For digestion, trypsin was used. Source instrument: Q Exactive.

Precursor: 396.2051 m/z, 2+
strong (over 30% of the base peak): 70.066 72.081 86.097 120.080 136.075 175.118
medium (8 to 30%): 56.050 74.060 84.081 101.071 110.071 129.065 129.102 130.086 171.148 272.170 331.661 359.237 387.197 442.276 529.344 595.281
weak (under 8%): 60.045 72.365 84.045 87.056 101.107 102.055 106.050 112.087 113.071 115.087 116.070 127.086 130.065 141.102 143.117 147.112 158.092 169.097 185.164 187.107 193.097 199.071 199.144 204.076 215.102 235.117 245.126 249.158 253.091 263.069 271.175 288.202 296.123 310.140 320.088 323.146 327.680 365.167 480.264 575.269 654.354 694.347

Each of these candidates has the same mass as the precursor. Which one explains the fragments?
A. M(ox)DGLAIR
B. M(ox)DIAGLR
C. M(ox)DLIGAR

(A)

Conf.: 99%
Peaks accounted for:
86.097	imm L/I
112.087	imm R-NH3
158.092	y1-NH3
175.118	y1
199.071	b2-CH4SO
263.069	b2
271.175	y2-NH3
288.202	y2
320.088	b3
359.237	y3
387.197	p-H2O 2+
529.344	y5